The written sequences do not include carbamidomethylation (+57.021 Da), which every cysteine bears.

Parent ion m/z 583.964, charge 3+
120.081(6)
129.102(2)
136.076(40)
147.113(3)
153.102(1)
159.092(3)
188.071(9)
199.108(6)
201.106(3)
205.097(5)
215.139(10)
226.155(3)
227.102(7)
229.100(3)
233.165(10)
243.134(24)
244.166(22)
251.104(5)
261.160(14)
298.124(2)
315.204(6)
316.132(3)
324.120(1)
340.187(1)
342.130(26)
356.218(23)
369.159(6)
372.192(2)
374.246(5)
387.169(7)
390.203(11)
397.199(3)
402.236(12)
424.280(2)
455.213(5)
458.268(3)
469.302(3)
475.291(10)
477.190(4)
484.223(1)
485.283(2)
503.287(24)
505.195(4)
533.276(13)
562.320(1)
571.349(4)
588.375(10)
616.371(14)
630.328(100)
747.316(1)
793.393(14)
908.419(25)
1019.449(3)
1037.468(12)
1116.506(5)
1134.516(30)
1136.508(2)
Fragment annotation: 147.11 y1 +K; 244.17 y2 +P; 315.20 y3 +A; 402.24 y4 +S; 533.28 y5 +M; 630.33 y6 +P; 793.39 y7 +Y; 397.20 y7++; 908.42 y8 +D; 1037.47 y9 +E; 1134.52 y10 +P; 243.13 b2 +LE; 356.22 b3 +L; 503.29 b4 +F; 616.37 b5 +L; 129.10 y1-H2O; 226.16 y2-H2O; 1019.45 y9-H2O; 1116.51 y10-H2O; 215.14 a2; 475.29 a4; 588.38 a5; 199.11 internal PE-CO; 201.11 internal PM-CO; 227.10 internal PE; 229.10 internal PM; 233.17 internal LF-CO; 261.16 internal LF; 298.12 internal PMS-H2O; 316.13 internal PMS; 324.12 internal PED-H2O; 340.19 internal LPE; 342.13 internal PED; 372.19 internal ELF-H2O; 374.25 internal LFL; 387.17 internal PMSA; 390.20 internal ELF; 455.21 internal LPED; 484.22 internal PMSAP; 505.20 internal PEDY; 120.08 Imm-F; 136.08 Imm-Y
Suggested sequence: LELFLPEDYPMSAPK (0.99)
Formula: C82H124N16O24S | Backbone bonds with an ion: 13 of 14 | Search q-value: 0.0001 | Protein match: SFRICE_005406 (LOC118275175, A0A2H1W6K4) | Location: 54-68 | Species: Spodoptera frugiperda | Neutral mass: 1748.870 Da | Order not shown by the fragments: L1-E2

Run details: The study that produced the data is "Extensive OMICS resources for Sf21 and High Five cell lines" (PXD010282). The study covers Spodoptera frugiperda and Trichoplusia ni. Sample conditions: strain: High Five; material: cells; extract: tryptic peptides, high pH reversed-phase prefractionated; method: MaxQuant Andromeda peak list, HCD FTMS. Proteins were digested with trypsin. Fragments with a clear isotope pattern were recalculated as singly charged ions.